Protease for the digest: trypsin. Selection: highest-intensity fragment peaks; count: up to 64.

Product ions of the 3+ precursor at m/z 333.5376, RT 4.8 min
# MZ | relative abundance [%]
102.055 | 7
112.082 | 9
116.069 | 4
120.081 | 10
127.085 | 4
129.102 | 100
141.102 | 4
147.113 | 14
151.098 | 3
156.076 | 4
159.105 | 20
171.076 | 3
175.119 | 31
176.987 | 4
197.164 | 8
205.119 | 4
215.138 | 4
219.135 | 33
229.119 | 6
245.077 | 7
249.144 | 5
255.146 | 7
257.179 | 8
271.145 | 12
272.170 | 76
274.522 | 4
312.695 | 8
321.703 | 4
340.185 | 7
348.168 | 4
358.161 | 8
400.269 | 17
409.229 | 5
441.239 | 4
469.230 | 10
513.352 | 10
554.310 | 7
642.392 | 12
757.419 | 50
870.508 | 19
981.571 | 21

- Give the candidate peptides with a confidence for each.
  * KIDELKPR 99%

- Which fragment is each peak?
  y1 +R 175.12, y2 +P 272.17, y3 +K 400.27, y4 +L 513.35, y4(2+) 257.18, y5 +E 642.39, y5(2+) 321.70, y6 +D 757.42, y7 +I 870.51, y2-17 255.15, y5-18(2+) 312.70, b3-17 340.19, b4-17 469.23, internal-ID 229.12, internal-DE 245.08, internal-IDE 358.16, imm(E) 102.06

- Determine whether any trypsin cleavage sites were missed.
  1 in total, after K1.

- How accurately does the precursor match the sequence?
  Theoretical m/z 333.5380; mass error -1.1 ppm.

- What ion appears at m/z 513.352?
  At m/z 513.352 the ion is y4, which denotes the last 4 residues (LKPR), charge 1+.

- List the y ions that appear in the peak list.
  y1, y2, y3, y4, y5, y6 and y7.